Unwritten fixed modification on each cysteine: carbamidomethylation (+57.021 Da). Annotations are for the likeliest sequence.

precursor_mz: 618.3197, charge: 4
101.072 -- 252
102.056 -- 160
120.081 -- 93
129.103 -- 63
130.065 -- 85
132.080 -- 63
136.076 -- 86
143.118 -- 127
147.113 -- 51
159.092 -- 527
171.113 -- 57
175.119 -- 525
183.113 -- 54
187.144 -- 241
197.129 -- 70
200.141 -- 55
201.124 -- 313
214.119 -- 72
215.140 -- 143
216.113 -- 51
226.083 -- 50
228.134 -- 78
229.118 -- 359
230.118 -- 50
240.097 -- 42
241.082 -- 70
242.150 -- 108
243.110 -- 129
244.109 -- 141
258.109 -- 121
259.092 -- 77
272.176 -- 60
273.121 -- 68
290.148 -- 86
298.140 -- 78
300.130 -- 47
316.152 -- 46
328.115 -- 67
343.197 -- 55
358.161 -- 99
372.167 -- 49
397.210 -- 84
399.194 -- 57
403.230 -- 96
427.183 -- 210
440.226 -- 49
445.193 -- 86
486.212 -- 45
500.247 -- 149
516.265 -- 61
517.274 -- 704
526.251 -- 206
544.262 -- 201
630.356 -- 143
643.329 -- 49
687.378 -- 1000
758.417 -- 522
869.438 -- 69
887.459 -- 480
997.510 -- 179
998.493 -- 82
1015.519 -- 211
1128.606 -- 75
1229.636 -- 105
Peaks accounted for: y1 175.119, y2 290.148, y3 403.230, y4 517.274, y5 630.356, y6 687.378, y7 758.417, y8 887.459, y9 1015.519, y10 1128.606, b2 229.118, b3 358.161, b4 445.193, b5 544.262, b6 643.329, y2-NH3 273.121, y4-NH3 500.247, y9-H2O 997.510, y9-NH3 998.493, b4-H2O 427.183, b5-H2O 526.251, a2 201.124, a5 516.265, internal-GI-CO 143.118, internal-GI 171.113, internal-IT-CO 187.144, internal-IT-H2O 197.129, internal-IN-CO 200.141, internal-VN 214.119, internal-IT 215.140, internal-GW-CO 216.113, internal-IN 228.134, internal-QE-H2O 240.097, internal-EE-H2O 241.082, internal-LQ 242.150, internal-NQ 243.110, internal-GW 244.109, internal-QE 258.109, internal-EE 259.092, internal-ESV-H2O 298.140, internal-NQG 300.130, internal-ESV 316.152, internal-TLQ 343.197, internal-QGW 372.167, internal-NQGW 486.212, immonium Q 101.072, immonium E 102.056, immonium W 159.092
Proposed peptide: VEESVVNQGWITLQEAGINLDR 0.99
Monoisotopic mass: 2469.2500 Da
Backbone bonds with an ion: 15 of 21
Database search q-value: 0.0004
Source protein: Bifunctional ligase/repressor BirA (birA, P06709)
Position in protein: 214-235
Neutral mass: 2469.250 Da

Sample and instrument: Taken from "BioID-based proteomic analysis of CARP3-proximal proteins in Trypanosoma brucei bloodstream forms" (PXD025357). Sample source (organism): Trypanosoma brucei. BioID streptavidin enrichment; short SDS-PAGE single band, reduction, alkylation, in-gel trypsin digest; nanoLC C18 108 min gradient on Q Exactive, positive mode, top-12 data-dependent HCD. Recorded for this sample: material: cells; time: bloodstream form. Cleavage enzyme: trypsin. The spectra were recorded on Q Exactive. Where isotope peaks gave a fragment's charge, it was converted to its singly charged m/z.